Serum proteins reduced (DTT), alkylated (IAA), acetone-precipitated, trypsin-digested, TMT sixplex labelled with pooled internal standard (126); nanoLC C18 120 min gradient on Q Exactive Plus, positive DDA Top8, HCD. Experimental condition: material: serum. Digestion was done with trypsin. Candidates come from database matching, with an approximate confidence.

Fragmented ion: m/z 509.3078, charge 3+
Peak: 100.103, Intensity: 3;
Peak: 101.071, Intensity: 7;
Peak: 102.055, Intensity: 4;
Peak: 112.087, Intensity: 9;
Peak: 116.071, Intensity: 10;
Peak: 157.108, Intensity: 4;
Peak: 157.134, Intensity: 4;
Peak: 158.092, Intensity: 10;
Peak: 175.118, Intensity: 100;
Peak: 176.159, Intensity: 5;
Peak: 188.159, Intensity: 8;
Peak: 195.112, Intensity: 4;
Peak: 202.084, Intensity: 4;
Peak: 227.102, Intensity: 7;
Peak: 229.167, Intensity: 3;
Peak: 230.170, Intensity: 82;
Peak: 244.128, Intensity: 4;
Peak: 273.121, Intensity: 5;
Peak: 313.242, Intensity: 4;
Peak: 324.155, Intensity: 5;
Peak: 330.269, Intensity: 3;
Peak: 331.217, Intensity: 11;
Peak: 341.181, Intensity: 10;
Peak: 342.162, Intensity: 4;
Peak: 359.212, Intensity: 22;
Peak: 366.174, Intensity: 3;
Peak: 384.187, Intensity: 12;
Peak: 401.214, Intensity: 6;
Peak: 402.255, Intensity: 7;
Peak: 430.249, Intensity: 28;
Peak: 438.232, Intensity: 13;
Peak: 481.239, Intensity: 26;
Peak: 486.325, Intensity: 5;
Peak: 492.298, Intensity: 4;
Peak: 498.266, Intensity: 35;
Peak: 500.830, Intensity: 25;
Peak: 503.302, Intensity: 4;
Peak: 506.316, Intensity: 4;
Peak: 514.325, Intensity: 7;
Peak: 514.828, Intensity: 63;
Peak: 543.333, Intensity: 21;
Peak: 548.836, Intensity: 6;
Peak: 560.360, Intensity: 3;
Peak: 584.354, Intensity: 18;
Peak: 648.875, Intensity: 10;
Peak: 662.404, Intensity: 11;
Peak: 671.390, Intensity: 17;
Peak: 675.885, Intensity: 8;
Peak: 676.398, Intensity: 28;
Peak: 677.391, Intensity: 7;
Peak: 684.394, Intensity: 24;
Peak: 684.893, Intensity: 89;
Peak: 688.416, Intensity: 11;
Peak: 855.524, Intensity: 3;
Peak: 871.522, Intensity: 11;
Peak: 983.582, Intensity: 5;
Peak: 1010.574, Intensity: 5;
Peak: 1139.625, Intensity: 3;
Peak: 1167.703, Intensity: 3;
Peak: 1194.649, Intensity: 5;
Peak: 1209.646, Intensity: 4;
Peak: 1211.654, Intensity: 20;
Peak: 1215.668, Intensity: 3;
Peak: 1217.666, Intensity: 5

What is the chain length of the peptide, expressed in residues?
The peptide has 9 residues.

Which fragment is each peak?
| m/z | ion |
|---|---|
| 101.071 | imm Q |
| 102.055 | imm E |
| 112.087 | imm R-NH3 |
| 157.108 | y1-H2O |
| 158.092 | y1-NH3 |
| 175.118 | y1 |
| 195.112 | int PP |
| 227.102 | int PE |
| 230.170 | intact tag |
| 324.155 | int PPE |
| 331.217 | a1 |
| 359.212 | b1 |
| 384.187 | y3-NH3 |
| 401.214 | y3 |
| 402.255 | a2 |
| 430.249 | b2 |
| 481.239 | y4-NH3 |
| 486.325 | int QK[TMT6plex] |
| 492.298 | y6(2+) |
| 498.266 | y4 |
| 503.302 | prec-H2O(3+) |
| 506.316 | b5-NH3(2+) |
| 514.828 | b5(2+) |
| 543.333 | b3 |
| 548.836 | y7(2+) |
| 584.354 | y8(2+) |
| 671.390 | b4 |
| 676.398 | b8(2+) |
| 855.524 | y5 |
| 983.582 | y6 |
| 1167.703 | y8 |

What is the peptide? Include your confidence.
[TMT6plex]-EAIQK[TMT6plex]PPER (99%)